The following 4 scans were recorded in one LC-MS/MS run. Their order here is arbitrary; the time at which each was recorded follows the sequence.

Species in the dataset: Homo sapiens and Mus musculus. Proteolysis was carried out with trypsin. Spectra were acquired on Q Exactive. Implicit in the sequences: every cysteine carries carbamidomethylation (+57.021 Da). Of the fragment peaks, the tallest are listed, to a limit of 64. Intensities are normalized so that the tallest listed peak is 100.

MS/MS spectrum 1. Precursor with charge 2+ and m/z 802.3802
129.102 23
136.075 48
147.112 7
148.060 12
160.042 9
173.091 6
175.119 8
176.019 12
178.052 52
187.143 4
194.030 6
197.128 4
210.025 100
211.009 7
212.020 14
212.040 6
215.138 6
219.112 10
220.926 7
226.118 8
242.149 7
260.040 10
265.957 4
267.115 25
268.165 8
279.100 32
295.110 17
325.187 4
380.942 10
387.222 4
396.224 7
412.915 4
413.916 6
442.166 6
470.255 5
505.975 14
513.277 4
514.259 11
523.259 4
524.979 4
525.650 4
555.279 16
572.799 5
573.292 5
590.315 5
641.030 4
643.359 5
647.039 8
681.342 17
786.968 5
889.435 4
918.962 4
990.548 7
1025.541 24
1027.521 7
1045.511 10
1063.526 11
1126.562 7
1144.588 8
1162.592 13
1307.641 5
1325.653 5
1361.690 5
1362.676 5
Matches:
1. ATLTADKSSSTVYME (confident)
Peak annotations:
129.102 23 n/a
136.075 48 imm. Y
147.112 7 n/a
148.060 12 y1
160.042 9 n/a
173.091 6 b2
175.119 8 n/a
176.019 12 n/a
178.052 52 n/a
187.143 4 n/a
194.030 6 n/a
197.128 4 n/a
210.025 100 n/a
211.009 7 n/a
212.020 14 n/a
212.040 6 n/a
215.138 6 n/a
219.112 10 n/a
220.926 7 n/a
226.118 8 n/a
242.149 7 n/a
260.040 10 n/a
265.957 4 n/a
267.115 25 n/a
268.165 8 b3-H2O
279.100 32 y2
295.110 17 n/a
325.187 4 n/a
380.942 10 n/a
387.222 4 b4
396.224 7 n/a
412.915 4 n/a
413.916 6 n/a
442.166 6 y3
470.255 5 n/a
505.975 14 n/a
513.277 4 n/a
514.259 11 n/a
523.259 4 b11-H2O^2
524.979 4 n/a
525.650 4 n/a
555.279 16 b6-H2O
572.799 5 b12-H2O^2
573.292 5 b6
590.315 5 n/a
641.030 4 n/a
643.359 5 n/a
647.039 8 n/a
681.342 17 n/a
786.968 5 n/a
889.435 4 n/a
918.962 4 n/a
990.548 7 n/a
1025.541 24 n/a
1027.521 7 n/a
1045.511 10 b11-H2O
1063.526 11 b11
1126.562 7 n/a
1144.588 8 b12-H2O
1162.592 13 b12
1307.641 5 b13-H2O
1325.653 5 b13
1361.690 5 n/a
1362.676 5 n/a
Retention time: 79.3 min

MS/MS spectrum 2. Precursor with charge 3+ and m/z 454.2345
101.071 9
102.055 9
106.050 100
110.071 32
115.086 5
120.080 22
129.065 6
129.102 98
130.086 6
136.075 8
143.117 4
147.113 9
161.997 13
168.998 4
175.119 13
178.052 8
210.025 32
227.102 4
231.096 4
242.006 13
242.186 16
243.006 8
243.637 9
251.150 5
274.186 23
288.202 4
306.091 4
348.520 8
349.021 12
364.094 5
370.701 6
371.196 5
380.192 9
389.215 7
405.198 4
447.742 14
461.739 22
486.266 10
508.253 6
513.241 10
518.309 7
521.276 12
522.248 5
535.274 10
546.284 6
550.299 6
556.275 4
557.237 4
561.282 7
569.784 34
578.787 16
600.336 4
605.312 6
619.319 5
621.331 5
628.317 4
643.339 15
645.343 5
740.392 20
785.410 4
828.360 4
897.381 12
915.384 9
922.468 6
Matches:
1. LKTEQGGAHFSVS (confident)
Peak annotations:
101.071 9 imm. Q
102.055 9 imm. E
106.050 100 y1
110.071 32 imm. H
115.086 5 n/a
120.080 22 imm. F
129.065 6 n/a
129.102 98 n/a
130.086 6 n/a
136.075 8 n/a
143.117 4 n/a
147.113 9 n/a
161.997 13 n/a
168.998 4 n/a
175.119 13 n/a
178.052 8 n/a
210.025 32 n/a
227.102 4 n/a
231.096 4 n/a
242.006 13 n/a
242.186 16 b2
243.006 8 n/a
243.637 9 n/a
251.150 5 n/a
274.186 23 n/a
288.202 4 n/a
306.091 4 n/a
348.520 8 n/a
349.021 12 n/a
364.094 5 n/a
370.701 6 n/a
371.196 5 n/a
380.192 9 n/a
389.215 7 n/a
405.198 4 n/a
447.742 14 n/a
461.739 22 b9^2
486.266 10 n/a
508.253 6 n/a
513.241 10 n/a
518.309 7 n/a
521.276 12 n/a
522.248 5 n/a
535.274 10 b10^2
546.284 6 n/a
550.299 6 n/a
556.275 4 n/a
557.237 4 n/a
561.282 7 n/a
569.784 34 b11-H2O^2
578.787 16 b11^2
600.336 4 b5
605.312 6 n/a
619.319 5 b12-H2O^2
621.331 5 n/a
628.317 4 b12^2
643.339 15 n/a
645.343 5 n/a
740.392 20 n/a
785.410 4 b8
828.360 4 n/a
897.381 12 n/a
915.384 9 n/a
922.468 6 b9
Retention time: 59.9 min

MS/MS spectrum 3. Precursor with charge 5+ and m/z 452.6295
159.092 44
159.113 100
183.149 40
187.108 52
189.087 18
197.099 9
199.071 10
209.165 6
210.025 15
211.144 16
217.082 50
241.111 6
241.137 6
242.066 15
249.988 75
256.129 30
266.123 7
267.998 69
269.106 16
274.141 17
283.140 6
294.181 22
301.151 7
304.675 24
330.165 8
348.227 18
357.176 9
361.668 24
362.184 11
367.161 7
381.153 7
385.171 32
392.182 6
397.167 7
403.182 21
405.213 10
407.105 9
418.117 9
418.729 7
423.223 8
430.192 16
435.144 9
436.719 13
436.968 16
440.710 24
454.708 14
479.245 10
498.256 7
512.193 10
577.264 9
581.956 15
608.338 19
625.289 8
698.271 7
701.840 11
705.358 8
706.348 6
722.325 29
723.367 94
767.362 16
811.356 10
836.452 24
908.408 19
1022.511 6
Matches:
1. SVSELPIMHQDWLN(deam)GKEFK (confident)
Peak annotations:
159.092 44 imm. W
159.113 100 a2
183.149 40 LP-CO internal
187.108 52 b2
189.087 18 SE-CO internal
197.099 9 n/a
199.071 10 SE-H2O internal
209.165 6 n/a
210.025 15 n/a
211.144 16 LP internal
217.082 50 SE internal
241.111 6 MH-CO internal
241.137 6 n/a
242.066 15 n/a
249.988 75 n/a
256.129 30 b3-H2O
266.123 7 HQ internal
267.998 69 n/a
269.106 16 MH internal
274.141 17 b3
283.140 6 n/a
294.181 22 y2
301.151 7 N(deam)GK internal
304.675 24 y5^2
330.165 8 SEL internal
348.227 18 n/a
357.176 9 n/a
361.668 24 n/a
362.184 11 y6^2
367.161 7 n/a
381.153 7 HQD internal
385.171 32 b4-H2O
392.182 6 n/a
397.167 7 MHQ internal
403.182 21 b4
405.213 10 y3-H2O
407.105 9 n/a
418.117 9 n/a
418.729 7 y7^2
423.223 8 y3
430.192 16 N(deam)GKE internal
435.144 9 n/a
436.719 13 n/a
436.968 16 n/a
440.710 24 n/a
454.708 14 n/a
479.245 10 PIMH internal
498.256 7 b5-H2O
512.193 10 MHQD internal
577.264 9 n/a
581.956 15 y14^3
608.338 19 y5
625.289 8 n/a
698.271 7 n/a
701.840 11 y11^2
705.358 8 y6-H2O
706.348 6 y6-NH3
722.325 29 PIMHQD internal
723.367 94 y6
767.362 16 y12^2
811.356 10 n/a
836.452 24 y7
908.408 19 n/a
1022.511 6 n/a
Retention time: 129.5 min

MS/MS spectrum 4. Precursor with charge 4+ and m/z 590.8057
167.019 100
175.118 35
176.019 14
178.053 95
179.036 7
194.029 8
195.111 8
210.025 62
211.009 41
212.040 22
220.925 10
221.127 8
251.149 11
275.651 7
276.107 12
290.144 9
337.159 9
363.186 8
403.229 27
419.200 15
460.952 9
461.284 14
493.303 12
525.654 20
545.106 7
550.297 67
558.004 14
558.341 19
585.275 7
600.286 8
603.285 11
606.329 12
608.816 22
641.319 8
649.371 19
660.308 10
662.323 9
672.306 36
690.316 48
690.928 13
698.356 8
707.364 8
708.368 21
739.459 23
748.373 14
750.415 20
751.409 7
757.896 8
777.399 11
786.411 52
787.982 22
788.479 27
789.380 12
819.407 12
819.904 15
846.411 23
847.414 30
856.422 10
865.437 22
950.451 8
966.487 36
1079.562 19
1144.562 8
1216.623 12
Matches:
1. FRDPSSVGVAQHLTN(deam)TVFIDR (confident)
Peak annotations:
167.019 100 n/a
175.118 35 y1
176.019 14 n/a
178.053 95 n/a
179.036 7 n/a
194.029 8 n/a
195.111 8 n/a
210.025 62 n/a
211.009 41 n/a
212.040 22 n/a
220.925 10 n/a
221.127 8 n/a
251.149 11 HL internal
275.651 7 y4^2
276.107 12 n/a
290.144 9 y2
337.159 9 AQH internal
363.186 8 n/a
403.229 27 y3
419.200 15 b3
460.952 9 n/a
461.284 14 n/a
493.303 12 n/a
525.654 20 n/a
545.106 7 n/a
550.297 67 y4
558.004 14 n/a
558.341 19 n/a
585.275 7 b5-H2O
600.286 8 n/a
603.285 11 b5
606.329 12 n/a
608.816 22 y10^2
641.319 8 b12^2
649.371 19 y5
660.308 10 n/a
662.323 9 a6
672.306 36 b6-H2O
690.316 48 b6
690.928 13 n/a
698.356 8 n/a
707.364 8 n/a
708.368 21 y12^2
739.459 23 n/a
748.373 14 b14^2
750.415 20 y6
751.409 7 n/a
757.896 8 y13^2
777.399 11 y14-H2O^2
786.411 52 y14^2
787.982 22 n/a
788.479 27 n/a
789.380 12 b7
819.407 12 n/a
819.904 15 n/a
846.411 23 b8
847.414 30 b16-H2O^2
856.422 10 b16^2
865.437 22 y7
950.451 8 n/a
966.487 36 y8
1079.562 19 y9
1144.562 8 b11
1216.623 12 y10
Retention time: 110.7 min